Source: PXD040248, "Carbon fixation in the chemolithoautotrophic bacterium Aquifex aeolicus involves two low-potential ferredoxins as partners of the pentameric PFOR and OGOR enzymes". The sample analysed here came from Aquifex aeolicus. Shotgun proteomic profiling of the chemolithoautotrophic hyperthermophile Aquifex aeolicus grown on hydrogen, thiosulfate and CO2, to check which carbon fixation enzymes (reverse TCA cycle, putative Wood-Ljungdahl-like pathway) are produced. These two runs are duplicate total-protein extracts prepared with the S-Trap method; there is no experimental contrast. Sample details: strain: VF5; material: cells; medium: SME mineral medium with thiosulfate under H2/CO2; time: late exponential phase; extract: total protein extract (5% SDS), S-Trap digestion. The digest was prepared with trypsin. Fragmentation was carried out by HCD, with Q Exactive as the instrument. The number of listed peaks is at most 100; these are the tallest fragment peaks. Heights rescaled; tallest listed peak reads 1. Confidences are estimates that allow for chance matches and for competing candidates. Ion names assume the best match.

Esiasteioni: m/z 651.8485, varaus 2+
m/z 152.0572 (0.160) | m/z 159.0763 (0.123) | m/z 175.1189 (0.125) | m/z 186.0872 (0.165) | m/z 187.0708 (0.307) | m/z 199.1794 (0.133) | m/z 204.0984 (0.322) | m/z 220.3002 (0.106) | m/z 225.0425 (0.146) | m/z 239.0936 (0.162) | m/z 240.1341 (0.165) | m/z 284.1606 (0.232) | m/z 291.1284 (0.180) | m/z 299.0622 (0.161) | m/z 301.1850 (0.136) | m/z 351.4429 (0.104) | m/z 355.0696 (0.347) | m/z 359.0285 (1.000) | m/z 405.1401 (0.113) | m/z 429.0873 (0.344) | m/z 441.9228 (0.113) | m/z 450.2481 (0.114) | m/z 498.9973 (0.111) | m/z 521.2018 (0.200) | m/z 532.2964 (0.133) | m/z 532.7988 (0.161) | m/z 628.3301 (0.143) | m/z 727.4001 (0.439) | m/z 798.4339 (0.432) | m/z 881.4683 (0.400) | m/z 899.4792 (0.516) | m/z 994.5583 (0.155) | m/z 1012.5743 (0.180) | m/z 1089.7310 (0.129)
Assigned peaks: 204.0984 is y2+, 291.1284 is y3+, 628.3301 is b5+, 727.4001 is b6+, 798.4339 is b7+, 899.4792 is b8+, 450.2481 is b8++, 1012.5743 is b9+, 186.0872 is y2-H2O+, 187.0708 is y2-NH3+, 240.1341 is b2-H2O+, 881.4683 is b8-H2O+, 994.5583 is b9-H2O+, 159.0763 is int SA
Proposed peptide: KEIEQVATISAN
Match probability: 99%
Formula: C55H95N15O21 | Calculated mass: 1301.6827 Da | Error: -0.2 ppm | Explained intensity: 47% | Cleavages seen: 6 of 11 | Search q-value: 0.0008 | Protein match: Chaperonin GroEL (groEL, O67943) | Residues: 142-153 | Protein's organism: Aquifex aeolicus | Observed mass: 1301.682 Da | Peptide ends: one end was not made by the enzyme | Order not fixed by the main ion series: K1-Q5, A11-N12